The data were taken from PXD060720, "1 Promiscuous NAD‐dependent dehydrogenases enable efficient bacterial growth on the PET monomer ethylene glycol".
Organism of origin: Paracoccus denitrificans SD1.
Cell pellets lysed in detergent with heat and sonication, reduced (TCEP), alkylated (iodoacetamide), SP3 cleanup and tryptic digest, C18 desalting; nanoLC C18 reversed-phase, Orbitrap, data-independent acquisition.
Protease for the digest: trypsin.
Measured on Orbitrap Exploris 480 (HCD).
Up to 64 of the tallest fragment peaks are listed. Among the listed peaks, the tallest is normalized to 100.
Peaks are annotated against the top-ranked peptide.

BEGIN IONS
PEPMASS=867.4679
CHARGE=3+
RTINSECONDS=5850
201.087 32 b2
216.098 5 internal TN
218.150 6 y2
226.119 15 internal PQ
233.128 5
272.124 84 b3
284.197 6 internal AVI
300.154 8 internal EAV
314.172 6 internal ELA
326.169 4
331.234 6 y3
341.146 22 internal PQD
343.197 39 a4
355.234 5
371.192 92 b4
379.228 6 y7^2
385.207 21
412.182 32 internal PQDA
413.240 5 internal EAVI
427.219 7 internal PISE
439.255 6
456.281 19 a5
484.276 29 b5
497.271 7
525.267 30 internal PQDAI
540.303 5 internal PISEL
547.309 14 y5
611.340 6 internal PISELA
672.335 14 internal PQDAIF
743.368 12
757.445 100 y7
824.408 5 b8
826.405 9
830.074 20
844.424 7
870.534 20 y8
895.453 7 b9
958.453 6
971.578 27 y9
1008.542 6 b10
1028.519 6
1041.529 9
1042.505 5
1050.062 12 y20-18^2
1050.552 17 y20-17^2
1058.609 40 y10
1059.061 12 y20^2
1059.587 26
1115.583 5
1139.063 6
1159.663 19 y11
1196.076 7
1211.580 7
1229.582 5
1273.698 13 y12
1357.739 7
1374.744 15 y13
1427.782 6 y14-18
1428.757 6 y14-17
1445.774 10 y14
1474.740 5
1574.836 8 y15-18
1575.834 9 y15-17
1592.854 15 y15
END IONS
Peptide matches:
1) AEAVIPQDAIFATNTSTLPISELAK (99%)
Mods: none
Calculated monoisotopic mass: 2599.3745 Da
Intensity explained: 81%
Bonds covered: 18 of 24
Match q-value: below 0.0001
Protein: 3-hydroxyacyl-CoA dehydrogenase (Pden_2871, A1B611)
Protein's organism: Paracoccus denitrificans
Neutral mass: 2599.382 Da
Residues whose order the peaks leave open: A1-E2, P6-D8, P19-I20, S21-E22, A24-K25